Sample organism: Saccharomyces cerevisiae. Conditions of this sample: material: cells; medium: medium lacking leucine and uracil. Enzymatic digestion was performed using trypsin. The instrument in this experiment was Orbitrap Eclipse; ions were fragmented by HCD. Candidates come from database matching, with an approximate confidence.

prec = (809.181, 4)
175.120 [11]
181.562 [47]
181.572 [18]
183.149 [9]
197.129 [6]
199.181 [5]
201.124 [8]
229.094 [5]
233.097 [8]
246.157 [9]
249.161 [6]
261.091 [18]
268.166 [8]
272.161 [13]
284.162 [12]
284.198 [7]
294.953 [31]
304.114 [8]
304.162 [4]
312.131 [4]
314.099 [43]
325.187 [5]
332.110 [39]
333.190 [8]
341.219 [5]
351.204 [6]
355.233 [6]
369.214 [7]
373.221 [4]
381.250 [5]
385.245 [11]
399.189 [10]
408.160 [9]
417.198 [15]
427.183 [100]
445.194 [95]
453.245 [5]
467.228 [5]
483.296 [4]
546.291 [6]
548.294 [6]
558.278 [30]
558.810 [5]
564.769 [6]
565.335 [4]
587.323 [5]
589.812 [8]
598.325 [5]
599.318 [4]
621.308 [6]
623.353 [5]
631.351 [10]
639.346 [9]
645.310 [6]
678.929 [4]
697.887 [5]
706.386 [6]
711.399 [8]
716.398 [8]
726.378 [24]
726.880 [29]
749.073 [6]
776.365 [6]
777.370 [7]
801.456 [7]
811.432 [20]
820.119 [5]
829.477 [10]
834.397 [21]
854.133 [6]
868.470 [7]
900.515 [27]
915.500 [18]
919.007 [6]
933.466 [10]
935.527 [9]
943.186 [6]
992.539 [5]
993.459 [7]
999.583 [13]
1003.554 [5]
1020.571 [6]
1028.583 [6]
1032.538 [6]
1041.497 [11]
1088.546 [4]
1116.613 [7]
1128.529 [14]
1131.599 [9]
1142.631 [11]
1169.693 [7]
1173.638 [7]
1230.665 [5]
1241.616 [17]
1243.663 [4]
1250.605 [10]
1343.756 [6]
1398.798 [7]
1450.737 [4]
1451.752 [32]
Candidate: MEFPGLTPVQQK[Acetyl]TIK[Acetyl]PILSSEDHDVIAR
Confidence: 40%
Observed mass: 3232.695 Da
Annotated peaks: y1+ (175.120) | a2+ (233.097) | y2+ (246.157) | b2+ (261.091) | b3+ (408.160) | y10++ (564.769) | y11++ (621.308) | y13++ (726.378) | y13++ isotope (726.880) | b7+ (776.365) | y14++ (811.432) | y21+++ (820.119) | y17++ (1003.554) | y9+ (1041.497) | y10+ (1128.529) | y11+ (1241.616) | y13+ (1451.752)